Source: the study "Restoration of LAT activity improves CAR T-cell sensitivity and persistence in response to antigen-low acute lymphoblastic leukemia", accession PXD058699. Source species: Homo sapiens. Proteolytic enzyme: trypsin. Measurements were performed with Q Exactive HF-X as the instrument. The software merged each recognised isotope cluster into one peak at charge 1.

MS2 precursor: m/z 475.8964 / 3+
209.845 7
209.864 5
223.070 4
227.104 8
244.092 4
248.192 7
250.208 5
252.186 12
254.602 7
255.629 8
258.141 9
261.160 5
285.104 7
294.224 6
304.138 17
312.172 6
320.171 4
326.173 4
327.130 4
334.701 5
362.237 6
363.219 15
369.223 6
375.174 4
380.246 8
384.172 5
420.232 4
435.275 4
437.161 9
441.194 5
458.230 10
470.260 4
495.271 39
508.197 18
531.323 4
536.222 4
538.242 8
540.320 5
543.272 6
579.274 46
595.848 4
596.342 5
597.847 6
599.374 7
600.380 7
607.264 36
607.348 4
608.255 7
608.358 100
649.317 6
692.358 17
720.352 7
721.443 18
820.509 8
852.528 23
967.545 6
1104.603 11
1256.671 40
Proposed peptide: S[+79.9663]PGHM[+15.9949]VILDQTK[+4.0251] (confident, 99%)
Precursor mass error: +0.1 ppm; Bonds covered: 9 of 11; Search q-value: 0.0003; Protein match: SAFB-like transcription modulator (SLTM, Q9NWH9); Species: Homo sapiens; Observed mass: 1424.667 Da
Assignments:
244.092 → DQ internal
252.186 → y2
254.602 → b5-H3PO4++
285.104 → HM[+15.9949] internal
304.138 → b6-H3PO4++
362.237 → y3-H2O
363.219 → y3-NH3
380.246 → y3
384.172 → HM[+15.9949]V internal
420.232 → y11+++
441.194 → GHM[+15.9949]V internal
458.230 → LDQT internal
470.260 → ILDQ internal
495.271 → y4
508.197 → b5-H3PO4
538.242 → PGHM[+15.9949]V internal
607.264 → b6-H3PO4
608.358 → y5
720.352 → b7-H3PO4
721.443 → y6
820.509 → y7
967.545 → y8
1104.603 → y9